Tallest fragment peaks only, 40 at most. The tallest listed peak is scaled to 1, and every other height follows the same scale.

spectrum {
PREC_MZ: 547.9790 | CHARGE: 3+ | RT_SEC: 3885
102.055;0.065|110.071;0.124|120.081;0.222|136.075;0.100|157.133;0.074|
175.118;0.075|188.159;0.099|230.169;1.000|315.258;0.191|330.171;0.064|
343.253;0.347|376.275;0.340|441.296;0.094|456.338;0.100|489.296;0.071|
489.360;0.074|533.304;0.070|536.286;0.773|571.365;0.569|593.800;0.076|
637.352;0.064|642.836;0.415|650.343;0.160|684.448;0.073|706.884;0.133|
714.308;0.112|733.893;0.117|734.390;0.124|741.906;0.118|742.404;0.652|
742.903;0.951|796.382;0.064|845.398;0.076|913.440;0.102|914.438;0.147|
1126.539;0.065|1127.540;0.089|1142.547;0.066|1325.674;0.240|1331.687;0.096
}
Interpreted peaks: whole tag (230.169), a1 (315.258), b1 (343.253), y1 (376.275), b2 (456.338), y7++ (536.286), b3 (571.365), y8++ (593.800), y3 (637.352), y9++ (650.343), b4 (684.448), y5 (845.398)
Peptide matches:
  [TMT6plex]-ILDILGETC[Carbamidomethyl]K[TMT6plex] + a sodium ion in place of a proton (+21.982 Da) (site open) [90%]

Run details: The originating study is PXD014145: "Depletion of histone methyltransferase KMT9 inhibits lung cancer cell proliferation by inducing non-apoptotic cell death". The biological source of the sample is Homo sapiens. Sample details: strain: A549; material: cells; time: 3 days after transfection; medium: DMEM with 10% fetal calf serum; mixed conditions: siControl and siKMT9alpha knock-down, 4 replicates each. The proteins underwent trypsin digestion. The fragmentation method was HCD, and the measurements were made on Q Exactive.